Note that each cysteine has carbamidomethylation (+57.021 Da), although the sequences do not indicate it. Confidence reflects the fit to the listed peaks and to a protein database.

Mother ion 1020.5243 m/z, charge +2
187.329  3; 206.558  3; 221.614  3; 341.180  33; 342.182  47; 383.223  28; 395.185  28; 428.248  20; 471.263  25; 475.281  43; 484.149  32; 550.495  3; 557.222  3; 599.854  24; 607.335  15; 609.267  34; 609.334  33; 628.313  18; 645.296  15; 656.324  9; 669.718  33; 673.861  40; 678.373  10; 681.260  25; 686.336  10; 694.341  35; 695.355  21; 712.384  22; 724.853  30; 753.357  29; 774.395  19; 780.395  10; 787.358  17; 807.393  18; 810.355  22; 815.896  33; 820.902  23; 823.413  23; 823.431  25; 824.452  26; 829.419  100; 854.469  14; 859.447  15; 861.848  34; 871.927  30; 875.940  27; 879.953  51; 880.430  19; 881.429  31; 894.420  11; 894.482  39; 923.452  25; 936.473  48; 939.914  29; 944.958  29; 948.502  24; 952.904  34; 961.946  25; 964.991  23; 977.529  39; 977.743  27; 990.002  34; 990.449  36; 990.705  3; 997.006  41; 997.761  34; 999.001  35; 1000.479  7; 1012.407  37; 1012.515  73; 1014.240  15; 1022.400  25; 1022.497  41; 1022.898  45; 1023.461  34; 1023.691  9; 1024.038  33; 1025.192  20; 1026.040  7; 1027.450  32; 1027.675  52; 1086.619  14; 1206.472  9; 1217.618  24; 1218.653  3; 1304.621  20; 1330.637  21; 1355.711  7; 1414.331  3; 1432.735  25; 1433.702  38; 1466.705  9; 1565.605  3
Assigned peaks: no ion series assigned
Candidates, best first: unassigned
Precursor neutral mass: 2039.034 Da

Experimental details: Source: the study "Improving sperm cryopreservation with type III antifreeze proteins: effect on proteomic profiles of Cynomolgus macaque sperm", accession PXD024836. The protein sample was treated with trypsin for digestion. Instrument = timsTOF Pro.